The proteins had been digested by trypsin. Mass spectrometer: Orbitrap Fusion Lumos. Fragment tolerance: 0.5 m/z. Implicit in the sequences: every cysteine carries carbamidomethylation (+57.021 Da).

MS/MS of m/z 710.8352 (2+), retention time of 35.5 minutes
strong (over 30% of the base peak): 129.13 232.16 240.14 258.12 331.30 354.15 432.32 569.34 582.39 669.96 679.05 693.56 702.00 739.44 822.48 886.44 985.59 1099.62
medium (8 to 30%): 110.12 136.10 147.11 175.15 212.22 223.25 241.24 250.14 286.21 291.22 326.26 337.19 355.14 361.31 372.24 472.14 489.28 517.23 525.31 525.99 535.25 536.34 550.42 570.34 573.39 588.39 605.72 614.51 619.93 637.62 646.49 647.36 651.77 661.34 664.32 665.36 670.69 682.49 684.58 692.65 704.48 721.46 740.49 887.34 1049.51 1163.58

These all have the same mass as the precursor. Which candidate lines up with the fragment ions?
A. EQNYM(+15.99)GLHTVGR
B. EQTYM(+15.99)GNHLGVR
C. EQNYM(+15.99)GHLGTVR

A
The counts of b and y ions that match are 16 for A, 7 for B and 13 for C.

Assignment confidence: 0.99
Fragment assignments: 110.12 immonium H | 136.10 immonium Y | 175.15 y1+ | 232.16 y2+ | 240.14 b2-H2O+ | 258.12 b2+ | 331.30 y3+ | 354.15 b3-H2O+ | 372.24 b3+ | 432.32 y4+ | 517.23 b4-H2O+ | 525.31 y9++ | 535.25 b4+ | 569.34 y5+ | 570.34 y5+ isotope | 582.39 y10++ | 646.49 y11++ | 664.32 b5-H2O+ | 682.49 y6+ | 702.00 p-H2O++ | 721.46 y7-H2O+ | 739.44 y7+ | 740.49 y7+ isotope | 886.44 y8+ | 887.34 y8+ isotope | 1049.51 y9+ | 1163.58 y10+